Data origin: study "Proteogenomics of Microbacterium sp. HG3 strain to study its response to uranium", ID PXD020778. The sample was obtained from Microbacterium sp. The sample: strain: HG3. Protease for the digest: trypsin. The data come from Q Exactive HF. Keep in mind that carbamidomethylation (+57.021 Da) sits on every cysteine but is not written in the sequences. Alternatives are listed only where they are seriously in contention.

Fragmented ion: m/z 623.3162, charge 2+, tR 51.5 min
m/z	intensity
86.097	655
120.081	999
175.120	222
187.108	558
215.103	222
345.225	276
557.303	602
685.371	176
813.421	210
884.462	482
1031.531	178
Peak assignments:
- y1 +R, 175.120
- y3 +LG, 345.225
- y5 +PD, 557.303
- y6 +Q, 685.371
- y7 +Q, 813.421
- y8 +A, 884.462
- y9 +F, 1031.531
- b2 +DV, 215.103
- a2, 187.108
- imm L/I, 86.097
- imm F, 120.081
Peptide call: DVFAQQPDLGR (confidence 99%)
Share of listed intensity explained: 100%
Observed mass: 1244.618 Da
Order not fixed by the main ion series: D1-V2, P7-D8, L9-G10